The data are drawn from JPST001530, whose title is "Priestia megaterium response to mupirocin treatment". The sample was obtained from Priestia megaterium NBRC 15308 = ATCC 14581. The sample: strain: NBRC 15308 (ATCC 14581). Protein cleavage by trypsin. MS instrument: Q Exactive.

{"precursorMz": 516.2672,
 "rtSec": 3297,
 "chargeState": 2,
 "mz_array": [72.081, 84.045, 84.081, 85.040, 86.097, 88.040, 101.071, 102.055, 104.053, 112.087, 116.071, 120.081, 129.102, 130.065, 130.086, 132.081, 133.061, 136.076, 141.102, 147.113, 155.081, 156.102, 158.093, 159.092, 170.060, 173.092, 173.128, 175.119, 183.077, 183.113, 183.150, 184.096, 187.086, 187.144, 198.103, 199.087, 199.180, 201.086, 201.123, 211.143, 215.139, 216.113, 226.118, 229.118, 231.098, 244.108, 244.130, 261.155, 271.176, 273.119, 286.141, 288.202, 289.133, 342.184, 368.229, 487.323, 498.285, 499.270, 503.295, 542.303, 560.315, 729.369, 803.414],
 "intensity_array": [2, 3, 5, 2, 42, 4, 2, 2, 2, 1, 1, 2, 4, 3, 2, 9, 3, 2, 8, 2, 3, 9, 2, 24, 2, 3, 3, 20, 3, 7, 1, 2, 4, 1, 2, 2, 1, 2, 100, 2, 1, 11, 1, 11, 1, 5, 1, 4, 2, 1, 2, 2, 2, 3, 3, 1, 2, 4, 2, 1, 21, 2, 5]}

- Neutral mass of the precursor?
  1030.520 Da, calculated as (m/z − 1.00728) × 2.

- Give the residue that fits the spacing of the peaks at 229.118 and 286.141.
  It works out to 57.023, which fits glycine (G) (residue mass 57.021).

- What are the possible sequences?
  - DIGWGSQIR, 0.99

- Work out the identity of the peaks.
  84.045 → imm Q-NH3
86.097 → imm L/I
88.040 → a1
101.071 → imm Q
112.087 → imm R-NH3
158.093 → y1-NH3
159.092 → imm W
175.119 → y1
201.123 → a2
216.113 → int GW-CO
229.118 → b2
244.108 → int GW
271.176 → y2-NH3
273.119 → int GSQ
286.141 → b3
288.202 → y2
503.295 → y4
542.303 → y5-H2O
560.315 → y5
729.369 → y6-NH3
803.414 → y7

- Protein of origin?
  Peptide chain release factor 2 (prfB, A0A0B6AXV6), residues 276 to 284.

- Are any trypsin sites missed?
  The peptide contains none.

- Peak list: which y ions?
  y1, y2, y4, y5 and y7.